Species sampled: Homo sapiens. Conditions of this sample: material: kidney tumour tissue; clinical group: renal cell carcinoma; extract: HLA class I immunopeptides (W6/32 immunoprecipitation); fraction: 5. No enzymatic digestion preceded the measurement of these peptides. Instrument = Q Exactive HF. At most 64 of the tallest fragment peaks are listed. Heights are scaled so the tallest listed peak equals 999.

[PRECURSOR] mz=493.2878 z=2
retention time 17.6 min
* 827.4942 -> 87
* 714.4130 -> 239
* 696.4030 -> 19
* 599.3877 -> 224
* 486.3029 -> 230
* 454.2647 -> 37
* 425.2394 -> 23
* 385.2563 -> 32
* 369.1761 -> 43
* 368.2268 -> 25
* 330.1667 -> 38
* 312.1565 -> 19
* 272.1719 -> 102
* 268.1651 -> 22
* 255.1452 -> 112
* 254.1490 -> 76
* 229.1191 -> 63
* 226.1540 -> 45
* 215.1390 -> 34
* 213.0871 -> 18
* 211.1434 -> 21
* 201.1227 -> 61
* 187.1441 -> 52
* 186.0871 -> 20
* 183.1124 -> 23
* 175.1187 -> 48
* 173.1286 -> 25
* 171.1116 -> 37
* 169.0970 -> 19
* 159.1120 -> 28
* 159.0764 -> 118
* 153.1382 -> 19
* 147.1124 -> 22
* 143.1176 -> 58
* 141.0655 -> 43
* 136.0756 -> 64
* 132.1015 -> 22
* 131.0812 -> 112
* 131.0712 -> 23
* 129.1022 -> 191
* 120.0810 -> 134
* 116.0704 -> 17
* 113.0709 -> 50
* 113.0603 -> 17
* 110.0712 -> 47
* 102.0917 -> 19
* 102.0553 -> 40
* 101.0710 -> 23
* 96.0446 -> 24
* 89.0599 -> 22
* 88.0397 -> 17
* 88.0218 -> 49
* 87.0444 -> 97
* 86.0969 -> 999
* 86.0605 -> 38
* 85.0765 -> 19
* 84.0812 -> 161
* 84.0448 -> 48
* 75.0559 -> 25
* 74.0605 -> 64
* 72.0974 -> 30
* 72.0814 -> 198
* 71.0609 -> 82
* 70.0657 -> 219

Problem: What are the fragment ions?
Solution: [(175.1187, "y1"), (272.1719, "y2"), (385.2563, "y3"), (486.3029, "y4"), (599.3877, "y5"), (827.4942, "y7"), (159.0764, "b2"), (255.1452, "y2-NH3"), (368.2268, "y3-NH3"), (141.0655, "b2-H2O"), (254.1490, "b3-H2O"), (369.1761, "b4-H2O"), (131.0812, "a2"), (187.1441, "internal TL-CO"), (201.1227, "internal LD-CO"), (211.1434, "internal LP"), (215.1390, "internal TL"), (229.1191, "internal LD"), (312.1565, "internal TLD-H2O"), (330.1667, "internal TLD"), (70.0657, "imm P"), (74.0605, "imm T"), (86.0969, "imm L/I"), (88.0397, "imm D")]

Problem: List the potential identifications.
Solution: GTLDLTLPR - 0.99

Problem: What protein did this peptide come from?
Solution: Rho guanine nucleotide exchange factor 37 (ARHGEF37, A1IGU5), residues 521 to 529.

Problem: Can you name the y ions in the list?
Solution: y1, y2, y3, y4, y5 and y7.

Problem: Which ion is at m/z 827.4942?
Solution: Peak m/z 827.4942 -> y7: the last 7 residues (LDLTLPR), charge 1+.